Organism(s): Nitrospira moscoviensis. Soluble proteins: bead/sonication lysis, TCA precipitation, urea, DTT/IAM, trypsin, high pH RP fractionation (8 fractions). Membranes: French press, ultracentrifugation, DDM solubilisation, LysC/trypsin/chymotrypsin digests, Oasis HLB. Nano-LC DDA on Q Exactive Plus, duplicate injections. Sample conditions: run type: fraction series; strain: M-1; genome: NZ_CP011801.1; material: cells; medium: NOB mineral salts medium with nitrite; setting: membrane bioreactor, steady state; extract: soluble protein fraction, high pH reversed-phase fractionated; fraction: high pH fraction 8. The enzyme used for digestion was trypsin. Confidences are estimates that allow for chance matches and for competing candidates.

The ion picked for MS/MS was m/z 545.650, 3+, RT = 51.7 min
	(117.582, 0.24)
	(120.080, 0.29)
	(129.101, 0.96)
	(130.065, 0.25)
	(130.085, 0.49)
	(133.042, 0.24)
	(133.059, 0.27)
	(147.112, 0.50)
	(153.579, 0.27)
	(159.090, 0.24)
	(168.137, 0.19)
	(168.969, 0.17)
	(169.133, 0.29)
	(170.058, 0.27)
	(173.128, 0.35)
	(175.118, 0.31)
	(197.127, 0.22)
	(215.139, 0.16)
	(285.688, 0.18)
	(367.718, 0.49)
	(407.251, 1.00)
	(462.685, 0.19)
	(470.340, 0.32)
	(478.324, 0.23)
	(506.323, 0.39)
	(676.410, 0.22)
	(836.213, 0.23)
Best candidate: RLHVIDATC[Carbamidomethyl]PLVIK
P(correct): 0.90
Next best: none in contention
Molecular formula: C73H127N21O19S
Cleavages seen: 4 of 13
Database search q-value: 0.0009
From protein: 4-hydroxy-3-methylbut-2-enyl diphosphate reductase (ispH, A0A0K2G964)
Position in protein: 88-101
Order taken from the database: R1-H3, I5-D6, A7-I13
Ions assigned:
  147.11 y1 +K
  407.25 b3 +RLH
  506.32 b4 +V
  367.72 b6^2 +ID
  129.10 y1-H2O
  130.09 y1-NH3
  478.32 a4
  133.04 C(cam) immonium